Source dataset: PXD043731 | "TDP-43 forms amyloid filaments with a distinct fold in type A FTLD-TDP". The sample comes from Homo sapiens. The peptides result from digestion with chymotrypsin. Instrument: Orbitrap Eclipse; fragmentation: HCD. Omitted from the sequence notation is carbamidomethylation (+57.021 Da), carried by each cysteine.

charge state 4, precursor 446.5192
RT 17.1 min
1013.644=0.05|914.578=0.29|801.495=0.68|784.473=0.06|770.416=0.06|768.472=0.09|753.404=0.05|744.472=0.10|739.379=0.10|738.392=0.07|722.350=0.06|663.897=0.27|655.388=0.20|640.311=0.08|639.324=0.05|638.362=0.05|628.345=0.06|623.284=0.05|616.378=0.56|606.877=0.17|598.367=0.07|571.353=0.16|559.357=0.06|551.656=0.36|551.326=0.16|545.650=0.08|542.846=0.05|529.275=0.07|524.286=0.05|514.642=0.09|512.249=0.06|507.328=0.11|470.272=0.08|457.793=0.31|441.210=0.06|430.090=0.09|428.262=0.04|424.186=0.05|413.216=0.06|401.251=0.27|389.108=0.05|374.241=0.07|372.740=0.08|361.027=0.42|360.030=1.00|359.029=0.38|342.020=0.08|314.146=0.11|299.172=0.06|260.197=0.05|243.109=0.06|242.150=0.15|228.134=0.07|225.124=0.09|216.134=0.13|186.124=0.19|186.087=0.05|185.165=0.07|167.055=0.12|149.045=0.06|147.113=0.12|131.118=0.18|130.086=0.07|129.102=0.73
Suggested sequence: LQSKNAGAVIGKGGKNIK
Estimated confidence: very strong, 99%
Other contenders: -
Modifications: none
Formula: C77H139N25O23
Calculated monoisotopic mass: 1782.0476 Da
Mass error: +0.1 ppm
Share of listed intensity explained: 57%
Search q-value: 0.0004
Protein match: Heterogeneous nuclear ribonucleoprotein K (HNRNPK, P61978)
Protein positions: 49-66
Taxon: Homo sapiens
Neutral mass: 1782.048 Da
Cleavage: one end was not made by the enzyme
Peak labels:
m/z 129.102: y1-H2O+
m/z 801.495: y8+
m/z 616.378: y6+
m/z 457.793: y9++
m/z 914.578: y9+
m/z 401.251: y8++
m/z 663.897: y14++
m/z 655.388: y14-NH3++
m/z 186.124: int(GK)
m/z 606.877: y13++
m/z 571.353: y12++
m/z 242.150: b2+
m/z 216.134: int(SK)
m/z 147.113: y1+
m/z 507.328: y10++
m/z 314.146: int(NAGA)
m/z 744.472: y7+
m/z 514.642: y16+++
m/z 225.124: b2-NH3+
m/z 372.740: y7++
m/z 228.134: int(NI)
m/z 130.086: y1-NH3+
m/z 598.367: y13-NH3++
m/z 374.241: y3+
m/z 770.416: b8+
m/z 784.473: y8-NH3+
m/z 299.172: int(AGAV)
m/z 559.357: y5+
m/z 243.109: int(NAG)
m/z 260.197: y2+
m/z 186.087: int(NA)
m/z 1013.644: y10+
m/z 542.846: y11++